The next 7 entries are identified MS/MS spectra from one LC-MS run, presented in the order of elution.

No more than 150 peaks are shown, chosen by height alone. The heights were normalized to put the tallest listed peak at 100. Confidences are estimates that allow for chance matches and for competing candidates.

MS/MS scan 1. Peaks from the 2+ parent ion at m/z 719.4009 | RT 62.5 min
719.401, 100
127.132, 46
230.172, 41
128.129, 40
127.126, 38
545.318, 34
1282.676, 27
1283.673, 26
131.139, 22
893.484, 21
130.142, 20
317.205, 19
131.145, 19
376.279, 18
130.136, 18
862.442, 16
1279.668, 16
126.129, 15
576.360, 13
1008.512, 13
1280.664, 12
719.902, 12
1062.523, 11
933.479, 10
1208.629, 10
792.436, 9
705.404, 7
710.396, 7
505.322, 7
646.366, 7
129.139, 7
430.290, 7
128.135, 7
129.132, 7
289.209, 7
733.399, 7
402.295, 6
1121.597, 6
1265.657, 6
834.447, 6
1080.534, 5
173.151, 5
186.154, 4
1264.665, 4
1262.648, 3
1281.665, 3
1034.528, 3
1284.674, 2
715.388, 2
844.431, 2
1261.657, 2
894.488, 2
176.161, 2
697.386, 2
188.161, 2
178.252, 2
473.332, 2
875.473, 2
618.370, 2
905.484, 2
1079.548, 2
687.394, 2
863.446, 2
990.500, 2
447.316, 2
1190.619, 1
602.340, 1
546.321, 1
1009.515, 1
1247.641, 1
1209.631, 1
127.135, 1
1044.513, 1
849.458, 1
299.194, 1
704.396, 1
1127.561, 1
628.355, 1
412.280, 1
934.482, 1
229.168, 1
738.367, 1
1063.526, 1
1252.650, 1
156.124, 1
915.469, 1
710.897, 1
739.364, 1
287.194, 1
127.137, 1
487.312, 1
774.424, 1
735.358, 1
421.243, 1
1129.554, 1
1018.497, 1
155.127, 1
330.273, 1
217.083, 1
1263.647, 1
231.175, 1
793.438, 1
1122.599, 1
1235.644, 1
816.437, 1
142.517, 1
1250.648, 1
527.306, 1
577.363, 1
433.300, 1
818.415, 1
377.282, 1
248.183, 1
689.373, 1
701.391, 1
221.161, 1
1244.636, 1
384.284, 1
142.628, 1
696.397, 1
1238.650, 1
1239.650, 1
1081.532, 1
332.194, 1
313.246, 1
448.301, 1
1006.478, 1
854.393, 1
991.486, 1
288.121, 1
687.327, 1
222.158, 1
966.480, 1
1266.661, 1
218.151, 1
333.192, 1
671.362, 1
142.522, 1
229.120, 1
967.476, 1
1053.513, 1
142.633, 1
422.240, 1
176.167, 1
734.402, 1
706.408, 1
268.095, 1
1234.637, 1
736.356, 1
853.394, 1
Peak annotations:
376.279 y1
505.322 y2
576.360 y3
705.404 y4
792.436 y5
893.484 y6
1008.512 y7
1121.597 y8
317.205 b1
430.290 b2
545.318 b3
646.366 b4
733.399 b5
862.442 b6
933.479 b7
1062.523 b8
487.312 y2-H2O
687.394 y4-H2O
774.424 y5-H2O
875.473 y6-H2O
990.500 y7-H2O
991.486 y7-NH3
412.280 b2-H2O
527.306 b3-H2O
628.355 b4-H2O
715.388 b5-H2O
844.431 b6-H2O
915.469 b7-H2O
1044.513 b8-H2O
289.209 a1
402.295 a2
618.370 a4
834.447 a6
905.484 a7
1034.528 a8
710.396 prec-H2O++
719.401 prec++
217.083 int. DT
229.120 int. ID
288.121 int. SEA
230.172 intact tag
126.129 reporter ion
127.126 reporter ion
127.132 reporter ion
127.135 reporter ion
127.137 reporter ion
128.129 reporter ion
128.135 reporter ion
129.132 reporter ion
129.139 reporter ion
130.136 reporter ion
130.142 reporter ion
131.139 reporter ion
131.145 reporter ion
231.175 intact tag isotope
377.282 y1 isotope
546.321 b3 isotope
577.363 y3 isotope
706.408 y4 isotope
710.897 prec-H2O++ isotope
719.902 prec++ isotope
734.402 b5 isotope
793.438 y5 isotope
863.446 b6 isotope
894.488 y6 isotope
934.482 b7 isotope
1009.515 y7 isotope
1063.526 b8 isotope
1122.599 y8 isotope
Best hit: [TMT6plex]-SIDTSEAEK[TMT6plex]
Confidence: 99%
Alternatives: none found

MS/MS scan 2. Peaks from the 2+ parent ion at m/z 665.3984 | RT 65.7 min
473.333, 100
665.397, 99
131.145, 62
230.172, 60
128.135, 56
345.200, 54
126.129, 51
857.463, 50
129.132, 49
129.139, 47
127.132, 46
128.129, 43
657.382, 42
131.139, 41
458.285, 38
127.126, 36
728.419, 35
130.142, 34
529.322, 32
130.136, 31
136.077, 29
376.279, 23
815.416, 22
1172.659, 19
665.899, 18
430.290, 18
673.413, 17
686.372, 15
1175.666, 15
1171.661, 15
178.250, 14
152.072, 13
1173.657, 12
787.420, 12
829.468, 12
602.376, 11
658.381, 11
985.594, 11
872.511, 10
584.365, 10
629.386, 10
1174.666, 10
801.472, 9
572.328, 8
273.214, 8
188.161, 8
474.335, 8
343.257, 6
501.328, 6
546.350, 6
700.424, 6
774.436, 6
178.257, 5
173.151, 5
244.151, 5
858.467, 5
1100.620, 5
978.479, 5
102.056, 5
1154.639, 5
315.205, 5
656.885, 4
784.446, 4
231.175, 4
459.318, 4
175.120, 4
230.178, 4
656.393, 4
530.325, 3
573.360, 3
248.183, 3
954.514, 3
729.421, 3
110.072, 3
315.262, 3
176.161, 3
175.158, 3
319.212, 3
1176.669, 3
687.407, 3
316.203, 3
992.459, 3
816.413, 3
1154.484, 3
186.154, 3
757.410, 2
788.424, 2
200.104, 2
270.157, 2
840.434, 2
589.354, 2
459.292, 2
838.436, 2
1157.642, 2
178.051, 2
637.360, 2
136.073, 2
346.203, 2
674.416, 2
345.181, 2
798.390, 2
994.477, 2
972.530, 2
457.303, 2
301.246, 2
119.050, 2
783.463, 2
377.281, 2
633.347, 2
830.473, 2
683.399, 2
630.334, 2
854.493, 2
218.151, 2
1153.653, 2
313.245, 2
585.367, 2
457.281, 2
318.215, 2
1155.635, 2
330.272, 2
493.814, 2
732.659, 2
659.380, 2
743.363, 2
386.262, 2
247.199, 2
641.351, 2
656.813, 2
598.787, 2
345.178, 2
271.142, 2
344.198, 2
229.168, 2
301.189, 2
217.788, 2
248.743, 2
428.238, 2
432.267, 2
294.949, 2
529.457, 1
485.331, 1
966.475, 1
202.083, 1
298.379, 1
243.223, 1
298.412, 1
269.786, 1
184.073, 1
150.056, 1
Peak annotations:
376.279 y1
473.333 y2
602.376 y3
673.413 y4
801.472 y5
872.511 y6
985.594 y7
345.200 b1
458.285 b2
529.322 b3
657.382 b4
728.419 b5
857.463 b6
954.514 b7
584.365 y3-H2O
783.463 y5-H2O
784.446 y5-NH3
854.493 y6-H2O
840.434 b6-NH3
430.290 a2
501.328 a3
629.386 a4
700.424 a5
829.468 a6
656.393 prec-H2O++
656.885 prec-NH3++
665.397 prec++
200.104 int. AQ
271.142 int. AQA
102.056 Imm-E
230.172 intact tag
126.129 reporter ion
127.126 reporter ion
127.132 reporter ion
128.129 reporter ion
128.135 reporter ion
129.132 reporter ion
129.139 reporter ion
130.136 reporter ion
130.142 reporter ion
131.139 reporter ion
131.145 reporter ion
231.175 intact tag isotope
346.203 b1 isotope
377.281 y1 isotope
459.292 b2 isotope
474.335 y2 isotope
530.325 b3 isotope
585.367 y3-H2O isotope
658.381 b4 isotope
659.380 b4 2nd isotope
665.899 prec++ isotope
674.416 y4 isotope
729.421 b5 isotope
830.473 a6 isotope
858.467 b6 isotope
Best hit: [TMT6plex]-N[Deamidated]LAQAEPK[TMT6plex]
Confidence: 99%
Alternatives: none found

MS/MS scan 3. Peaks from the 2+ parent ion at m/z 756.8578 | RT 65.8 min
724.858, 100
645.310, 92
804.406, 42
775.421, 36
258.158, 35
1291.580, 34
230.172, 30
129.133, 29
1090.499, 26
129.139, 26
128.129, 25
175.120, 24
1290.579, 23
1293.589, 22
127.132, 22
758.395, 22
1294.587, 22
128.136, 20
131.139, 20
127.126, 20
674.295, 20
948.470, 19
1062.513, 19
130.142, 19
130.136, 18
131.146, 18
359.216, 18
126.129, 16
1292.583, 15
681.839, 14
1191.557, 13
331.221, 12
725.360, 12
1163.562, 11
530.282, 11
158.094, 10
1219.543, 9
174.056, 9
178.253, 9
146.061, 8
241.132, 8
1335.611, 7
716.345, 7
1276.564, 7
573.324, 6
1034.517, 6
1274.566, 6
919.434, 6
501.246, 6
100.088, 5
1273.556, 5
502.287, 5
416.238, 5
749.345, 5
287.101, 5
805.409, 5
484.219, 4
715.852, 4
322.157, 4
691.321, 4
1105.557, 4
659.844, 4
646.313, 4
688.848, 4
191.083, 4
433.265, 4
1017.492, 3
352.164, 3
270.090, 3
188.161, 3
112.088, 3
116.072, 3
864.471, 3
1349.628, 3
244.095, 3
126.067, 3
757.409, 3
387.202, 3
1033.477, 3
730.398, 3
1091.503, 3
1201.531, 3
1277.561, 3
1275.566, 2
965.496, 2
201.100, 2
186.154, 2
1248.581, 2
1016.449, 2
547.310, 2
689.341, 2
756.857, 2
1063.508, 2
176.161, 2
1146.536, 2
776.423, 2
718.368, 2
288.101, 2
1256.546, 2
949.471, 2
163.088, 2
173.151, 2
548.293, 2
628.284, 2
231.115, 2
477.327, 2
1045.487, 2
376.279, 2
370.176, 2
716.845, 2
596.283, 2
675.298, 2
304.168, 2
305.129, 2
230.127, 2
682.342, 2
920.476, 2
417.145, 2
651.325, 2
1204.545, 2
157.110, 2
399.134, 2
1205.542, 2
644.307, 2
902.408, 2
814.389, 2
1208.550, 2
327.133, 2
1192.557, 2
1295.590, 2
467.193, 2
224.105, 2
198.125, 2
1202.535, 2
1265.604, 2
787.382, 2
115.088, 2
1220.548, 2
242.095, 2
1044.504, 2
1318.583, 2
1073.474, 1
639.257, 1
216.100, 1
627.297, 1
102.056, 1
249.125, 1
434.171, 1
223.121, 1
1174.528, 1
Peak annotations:
175.120 y1
322.157 y2
359.216 b1
416.238 b2
530.282 b3
645.310 b4
948.470 b6
1062.513 b7
1191.557 b8
157.110 y1-H2O
158.094 y1-NH3
258.158 y2-CH4SO
305.129 y2-NH3
387.202 y3-CH4SO
434.171 y3-NH3
501.246 y4-CH4SO
691.321 y5-CH4SO
804.406 y6-CH4SO
919.434 y7-CH4SO
1033.477 y8-CH4SO
1090.499 y9-CH4SO
627.297 b4-H2O
628.284 b4-NH3
1044.504 b7-H2O
1045.487 b7-NH3
1174.528 b8-NH3
331.221 a1
502.287 a3
920.476 a6
1034.517 a7
1163.562 a8
724.858 prec-CH4SO++
756.857 prec++
287.101 int. GND
102.056 Imm-E
112.088 Imm-R-NH3
230.172 intact tag
126.129 reporter ion
127.126 reporter ion
127.132 reporter ion
128.129 reporter ion
128.136 reporter ion
129.133 reporter ion
129.139 reporter ion
130.136 reporter ion
130.142 reporter ion
131.139 reporter ion
131.146 reporter ion
288.101 int. GND isotope
646.313 b4 isotope
725.360 prec-CH4SO++ isotope
805.409 y6-CH4SO isotope
949.471 b6 isotope
1063.508 b7 isotope
1091.503 y9-CH4SO isotope
1192.557 b8 isotope
Best hit: [TMT6plex]-EGNDLW[Trp->Kynurenin]NEM[Oxidation]R
Confidence: 90%
Alternatives: none found

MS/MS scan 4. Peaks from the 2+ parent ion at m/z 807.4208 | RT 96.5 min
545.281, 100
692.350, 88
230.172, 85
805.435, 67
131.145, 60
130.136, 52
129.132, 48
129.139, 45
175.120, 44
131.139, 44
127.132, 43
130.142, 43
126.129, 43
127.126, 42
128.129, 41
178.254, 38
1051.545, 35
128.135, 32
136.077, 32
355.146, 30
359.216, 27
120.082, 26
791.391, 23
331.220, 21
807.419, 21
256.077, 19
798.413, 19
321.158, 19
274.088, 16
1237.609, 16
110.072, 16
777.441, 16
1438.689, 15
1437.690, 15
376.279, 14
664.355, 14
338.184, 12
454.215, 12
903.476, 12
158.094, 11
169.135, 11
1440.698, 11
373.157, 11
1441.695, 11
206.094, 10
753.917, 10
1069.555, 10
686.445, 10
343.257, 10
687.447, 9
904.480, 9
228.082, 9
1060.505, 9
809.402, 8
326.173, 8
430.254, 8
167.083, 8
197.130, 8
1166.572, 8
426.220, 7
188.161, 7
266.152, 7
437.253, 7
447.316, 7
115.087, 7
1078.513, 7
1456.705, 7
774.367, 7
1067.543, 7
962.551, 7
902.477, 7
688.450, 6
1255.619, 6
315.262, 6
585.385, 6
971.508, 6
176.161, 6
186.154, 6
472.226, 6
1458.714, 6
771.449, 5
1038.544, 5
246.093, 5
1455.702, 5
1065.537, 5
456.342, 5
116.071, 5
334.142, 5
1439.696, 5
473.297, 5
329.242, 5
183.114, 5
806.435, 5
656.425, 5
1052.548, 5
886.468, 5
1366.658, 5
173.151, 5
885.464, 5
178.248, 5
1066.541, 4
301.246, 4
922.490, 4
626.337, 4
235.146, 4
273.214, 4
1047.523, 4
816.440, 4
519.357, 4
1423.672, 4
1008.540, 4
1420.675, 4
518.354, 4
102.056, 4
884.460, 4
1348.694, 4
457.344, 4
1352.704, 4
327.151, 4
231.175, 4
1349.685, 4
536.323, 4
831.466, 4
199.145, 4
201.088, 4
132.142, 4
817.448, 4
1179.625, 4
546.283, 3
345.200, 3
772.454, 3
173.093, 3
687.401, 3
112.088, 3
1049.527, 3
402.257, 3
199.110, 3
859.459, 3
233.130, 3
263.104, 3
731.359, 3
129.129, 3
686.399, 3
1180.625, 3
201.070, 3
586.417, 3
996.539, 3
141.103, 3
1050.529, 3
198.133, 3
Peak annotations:
175.120 y1
338.184 y2
437.253 y3
536.323 y4
809.402 y6
922.490 y7
1069.555 y8
1255.619 y10
359.216 b1
430.254 b2
545.281 b3
692.350 b4
805.435 b5
1078.513 b7
158.094 y1-NH3
321.158 y2-NH3
1166.572 y9-H2O
1237.609 y10-H2O
1060.505 b7-H2O
331.220 a1
402.257 a2
664.355 a4
777.441 a5
798.413 prec-H2O++
807.419 prec++
199.145 int. VV
246.093 int. P[Oxidation]C[Carbamidomethyl]-CO
263.104 int. DF
274.088 int. P[Oxidation]C[Carbamidomethyl]
334.142 int. ADF
373.157 int. P[Oxidation]C[Carbamidomethyl]V
472.226 int. P[Oxidation]C[Carbamidomethyl]VV
102.056 Imm-E
112.088 Imm-R-NH3
120.082 Imm-F
136.077 Imm-Y
230.172 intact tag
126.129 reporter ion
127.126 reporter ion
127.132 reporter ion
128.129 reporter ion
128.135 reporter ion
129.129 reporter ion
129.132 reporter ion
129.139 reporter ion
130.136 reporter ion
130.142 reporter ion
131.139 reporter ion
131.145 reporter ion
132.142 reporter ion isotope
231.175 intact tag isotope
546.283 b3 isotope
806.435 b5 isotope
Best hit: [TMT6plex]-EADFIP[Oxidation]C[Carbamidomethyl]VVYR
Confidence: 90%
Alternatives: none found

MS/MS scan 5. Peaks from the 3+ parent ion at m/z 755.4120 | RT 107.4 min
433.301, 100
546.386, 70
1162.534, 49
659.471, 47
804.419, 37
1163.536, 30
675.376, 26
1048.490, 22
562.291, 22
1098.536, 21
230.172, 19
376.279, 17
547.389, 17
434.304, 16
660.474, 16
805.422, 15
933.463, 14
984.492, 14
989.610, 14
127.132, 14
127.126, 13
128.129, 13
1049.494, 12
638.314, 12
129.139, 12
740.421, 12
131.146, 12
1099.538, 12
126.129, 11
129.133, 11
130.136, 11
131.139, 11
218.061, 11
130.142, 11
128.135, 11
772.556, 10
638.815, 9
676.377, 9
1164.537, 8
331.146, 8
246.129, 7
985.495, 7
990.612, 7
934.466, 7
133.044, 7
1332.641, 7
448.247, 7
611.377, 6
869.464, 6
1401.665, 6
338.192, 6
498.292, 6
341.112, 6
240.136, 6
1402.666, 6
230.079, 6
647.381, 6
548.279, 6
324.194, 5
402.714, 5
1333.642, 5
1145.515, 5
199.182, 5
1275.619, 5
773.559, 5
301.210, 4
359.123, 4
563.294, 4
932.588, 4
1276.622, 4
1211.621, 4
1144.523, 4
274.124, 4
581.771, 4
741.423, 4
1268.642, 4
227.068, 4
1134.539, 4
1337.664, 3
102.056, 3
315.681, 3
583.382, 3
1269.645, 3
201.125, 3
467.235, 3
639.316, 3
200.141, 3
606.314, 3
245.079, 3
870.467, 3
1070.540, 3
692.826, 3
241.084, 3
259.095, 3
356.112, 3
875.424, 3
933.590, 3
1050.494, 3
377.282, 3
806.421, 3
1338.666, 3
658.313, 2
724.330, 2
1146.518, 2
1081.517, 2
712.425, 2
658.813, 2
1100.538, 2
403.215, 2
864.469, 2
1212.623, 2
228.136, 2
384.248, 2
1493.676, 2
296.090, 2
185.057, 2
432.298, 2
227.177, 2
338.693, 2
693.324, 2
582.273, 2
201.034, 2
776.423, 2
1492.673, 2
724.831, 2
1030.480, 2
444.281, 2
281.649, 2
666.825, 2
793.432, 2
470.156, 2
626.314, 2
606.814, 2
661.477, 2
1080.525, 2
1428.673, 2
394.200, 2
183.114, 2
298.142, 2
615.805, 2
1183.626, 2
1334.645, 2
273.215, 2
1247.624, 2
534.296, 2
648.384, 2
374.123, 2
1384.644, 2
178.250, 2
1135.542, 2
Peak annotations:
376.279 y1
433.301 y2
546.386 y3
659.471 y4
772.556 y5
932.588 y6
989.610 y7
301.210 b1
448.247 b2
562.291 b3
675.376 b4
804.419 b5
933.463 b6
1048.490 b7
1162.534 b8
1275.619 b9
1332.641 b10
1492.673 b11
384.248 b2-CH4SO
498.292 b3-CH4SO
611.377 b4-CH4SO
740.421 b5-CH4SO
869.464 b6-CH4SO
984.492 b7-CH4SO
1030.480 b7-H2O
1098.536 b8-CH4SO
1144.523 b8-H2O
1145.515 b8-NH3
1211.621 b9-CH4SO
1268.642 b10-CH4SO
1428.673 b11-CH4SO
273.215 a1
534.296 a3
647.381 a4
776.423 a5
1134.539 a8
1247.624 a9
199.182 int. II-CO
200.141 int. NL-CO
218.061 int. GC[Carbamidomethyl]
227.068 int. ED-H2O
227.177 int. II
228.136 int. NL
230.079 int. DN
241.084 int. EE-H2O
245.079 int. ED
246.129 int. C[Carbamidomethyl]I-CO
259.095 int. EE
274.124 int. C[Carbamidomethyl]I
331.146 int. IGC[Carbamidomethyl]
341.112 int. EDN-H2O
356.112 int. EED-H2O
359.123 int. EDN
374.123 int. EED
102.056 Imm-E
133.044 Imm-C(cam)
230.172 intact tag
126.129 reporter ion
127.126 reporter ion
127.132 reporter ion
128.129 reporter ion
128.135 reporter ion
129.133 reporter ion
129.139 reporter ion
130.136 reporter ion
130.142 reporter ion
131.139 reporter ion
131.146 reporter ion
377.282 y1 isotope
434.304 y2 isotope
547.389 y3 isotope
563.294 b3 isotope
648.384 a4 isotope
660.474 y4 isotope
661.477 y4 2nd isotope
676.377 b4 isotope
741.423 b5-CH4SO isotope
773.559 y5 isotope
805.422 b5 isotope
806.421 b5 2nd isotope
870.467 b6-CH4SO isotope
933.590 y6 isotope
934.466 b6 isotope
985.495 b7-CH4SO isotope
990.612 y7 isotope
1049.494 b7 isotope
1050.494 b7 2nd isotope
1099.538 b8-CH4SO isotope
1100.538 b8-CH4SO 2nd isotope
1135.542 a8 isotope
1146.518 b8-NH3 isotope
1163.536 b8 isotope
1164.537 b8 2nd isotope
1212.623 b9-CH4SO isotope
1269.645 b10-CH4SO isotope
1276.622 b9 isotope
1333.642 b10 isotope
1334.645 b10 2nd isotope
1493.676 b11 isotope
Best hit: [TMT6plex]-AM[Oxidation]NLEEDNIGC[Carbamidomethyl]IILGK[TMT6plex]
Confidence: 99%
Alternatives: none found

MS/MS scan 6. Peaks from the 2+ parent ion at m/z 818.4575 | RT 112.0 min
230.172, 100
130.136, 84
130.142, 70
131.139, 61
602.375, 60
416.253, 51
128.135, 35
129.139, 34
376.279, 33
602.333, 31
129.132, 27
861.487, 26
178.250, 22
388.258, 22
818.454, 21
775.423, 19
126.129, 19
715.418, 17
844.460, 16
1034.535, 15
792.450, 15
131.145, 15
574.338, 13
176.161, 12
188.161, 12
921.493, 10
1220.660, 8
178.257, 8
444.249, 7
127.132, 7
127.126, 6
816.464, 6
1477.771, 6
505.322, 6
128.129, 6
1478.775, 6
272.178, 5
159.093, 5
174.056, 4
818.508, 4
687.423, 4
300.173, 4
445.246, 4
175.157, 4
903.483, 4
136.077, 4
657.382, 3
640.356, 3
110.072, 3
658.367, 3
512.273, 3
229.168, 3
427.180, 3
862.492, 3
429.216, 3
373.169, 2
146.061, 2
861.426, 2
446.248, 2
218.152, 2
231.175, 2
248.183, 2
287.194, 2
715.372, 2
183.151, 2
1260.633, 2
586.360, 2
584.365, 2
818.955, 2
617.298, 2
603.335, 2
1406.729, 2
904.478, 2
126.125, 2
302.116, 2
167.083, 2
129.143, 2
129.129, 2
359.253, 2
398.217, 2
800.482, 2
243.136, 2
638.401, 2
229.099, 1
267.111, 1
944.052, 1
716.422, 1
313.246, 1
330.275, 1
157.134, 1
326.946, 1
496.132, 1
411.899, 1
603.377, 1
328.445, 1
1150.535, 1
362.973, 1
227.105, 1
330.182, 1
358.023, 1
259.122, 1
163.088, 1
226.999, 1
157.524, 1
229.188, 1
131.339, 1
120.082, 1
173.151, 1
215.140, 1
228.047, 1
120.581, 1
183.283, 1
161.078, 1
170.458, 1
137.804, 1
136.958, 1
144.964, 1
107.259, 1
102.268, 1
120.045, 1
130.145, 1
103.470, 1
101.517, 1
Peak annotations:
376.279 y1
505.322 y2
602.375 y3
792.450 y4
921.493 y5
1220.660 y7
416.253 b1
602.333 b2
715.418 b3
844.460 b4
1034.535 b5
1260.633 b7
359.253 y1-NH3
584.365 y3-H2O
775.423 y4-NH3
903.483 y5-H2O
388.258 a1
574.338 a2
687.423 a3
816.464 a4
818.454 prec++
215.140 int. LE-CO
227.105 int. PE
243.136 int. LE
272.178 int. WL-CO
300.173 int. WL
429.216 int. WLE
159.093 Imm-W
230.172 intact tag
126.125 reporter ion
126.129 reporter ion
127.126 reporter ion
127.132 reporter ion
128.129 reporter ion
128.135 reporter ion
129.129 reporter ion
129.132 reporter ion
129.139 reporter ion
129.143 reporter ion
130.136 reporter ion
130.142 reporter ion
130.145 reporter ion
131.139 reporter ion
131.145 reporter ion
231.175 intact tag isotope
603.335 b2 isotope
603.377 y3 isotope
716.422 b3 isotope
818.955 prec++ isotope
Best hit: [TMT6plex]-WWLEW[Trp->Kynurenin]PEK[TMT6plex]
Confidence: 90%
Alternatives: none found

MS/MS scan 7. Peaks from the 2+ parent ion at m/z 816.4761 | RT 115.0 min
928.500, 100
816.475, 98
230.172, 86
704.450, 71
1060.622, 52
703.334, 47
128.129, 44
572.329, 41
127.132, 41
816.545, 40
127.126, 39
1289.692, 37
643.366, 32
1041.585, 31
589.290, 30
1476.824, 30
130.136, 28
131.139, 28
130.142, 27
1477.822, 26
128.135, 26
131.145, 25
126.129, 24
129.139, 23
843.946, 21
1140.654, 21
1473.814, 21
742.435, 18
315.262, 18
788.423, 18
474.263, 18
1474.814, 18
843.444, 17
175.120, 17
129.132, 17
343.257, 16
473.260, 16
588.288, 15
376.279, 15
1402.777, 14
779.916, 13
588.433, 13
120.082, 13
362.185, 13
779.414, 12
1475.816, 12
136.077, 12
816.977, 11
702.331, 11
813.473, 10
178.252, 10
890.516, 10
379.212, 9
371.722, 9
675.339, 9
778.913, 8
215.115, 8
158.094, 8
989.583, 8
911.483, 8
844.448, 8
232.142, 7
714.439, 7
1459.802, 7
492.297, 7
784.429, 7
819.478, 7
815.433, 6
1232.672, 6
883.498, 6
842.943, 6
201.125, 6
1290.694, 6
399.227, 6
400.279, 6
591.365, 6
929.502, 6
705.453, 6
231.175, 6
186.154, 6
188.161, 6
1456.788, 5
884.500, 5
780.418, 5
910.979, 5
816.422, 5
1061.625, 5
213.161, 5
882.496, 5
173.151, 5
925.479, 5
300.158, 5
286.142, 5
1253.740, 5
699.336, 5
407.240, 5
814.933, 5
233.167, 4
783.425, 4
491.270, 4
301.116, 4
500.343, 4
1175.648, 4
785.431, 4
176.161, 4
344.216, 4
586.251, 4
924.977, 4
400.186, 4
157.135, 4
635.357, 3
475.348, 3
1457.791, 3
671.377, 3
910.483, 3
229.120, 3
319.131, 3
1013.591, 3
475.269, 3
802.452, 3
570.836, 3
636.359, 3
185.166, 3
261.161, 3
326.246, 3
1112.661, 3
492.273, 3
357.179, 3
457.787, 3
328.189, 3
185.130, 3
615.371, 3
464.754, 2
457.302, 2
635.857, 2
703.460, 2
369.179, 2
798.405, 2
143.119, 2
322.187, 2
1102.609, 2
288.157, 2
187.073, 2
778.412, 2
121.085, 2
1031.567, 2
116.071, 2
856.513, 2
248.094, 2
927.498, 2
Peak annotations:
175.120 y1
232.142 y2
379.212 y3
492.297 y4
591.365 y5
704.450 y6
819.478 y7
890.516 y8
989.583 y9
1060.622 y10
1175.648 y11
1232.672 y12
1289.692 y13
343.257 b1
400.279 b2
457.302 b3
572.329 b4
643.366 b5
742.435 b6
813.473 b7
928.500 b8
1041.585 b9
1140.654 b10
1253.740 b11
158.094 y1-NH3
215.115 y2-NH3
362.185 y3-NH3
802.452 y7-NH3
910.483 b8-H2O
315.262 a1
615.371 a5
714.439 a6
1013.591 a9
1112.661 a10
816.475 prec++
185.166 int. IV-CO
187.073 int. N[Deamidated]A
201.125 int. DI-CO
213.161 int. IV
229.120 int. DI
233.167 int. IF-CO
261.161 int. IF
286.142 int. N[Deamidated]AV
300.158 int. ADI
301.116 int. GGN[Deamidated]A
326.246 int. IVI
328.189 int. DIV
357.179 int. N[Deamidated]AVA
399.227 int. VADI
120.082 Imm-F
230.172 intact tag
126.129 reporter ion
127.126 reporter ion
127.132 reporter ion
128.129 reporter ion
128.135 reporter ion
129.132 reporter ion
129.139 reporter ion
130.136 reporter ion
130.142 reporter ion
131.139 reporter ion
131.145 reporter ion
121.085 Imm-F isotope
231.175 intact tag isotope
705.453 y6 isotope
816.977 prec++ isotope
929.502 b8 isotope
1061.625 y10 isotope
1290.694 y13 isotope
Best hit: [TMT6plex]-LGGN[Deamidated]AVADIVIFGR
Confidence: 99%
Alternatives: none found

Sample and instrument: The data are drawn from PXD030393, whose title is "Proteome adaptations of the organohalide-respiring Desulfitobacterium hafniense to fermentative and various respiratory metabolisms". The sample was taken from Desulfitobacterium hafniense DCB-2. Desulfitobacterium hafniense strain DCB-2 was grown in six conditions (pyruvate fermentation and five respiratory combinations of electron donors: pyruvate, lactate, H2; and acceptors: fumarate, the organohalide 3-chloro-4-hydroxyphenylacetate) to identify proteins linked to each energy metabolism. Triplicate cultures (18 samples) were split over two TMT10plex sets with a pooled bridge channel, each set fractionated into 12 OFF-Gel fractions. Recorded for this sample: strain: DCB-2; material: cells; extract: OFF-Gel peptide fraction; fraction: 01. The peptides result from digestion with trypsin. MS instrument: Orbitrap Fusion Lumos | fragmentation: HCD.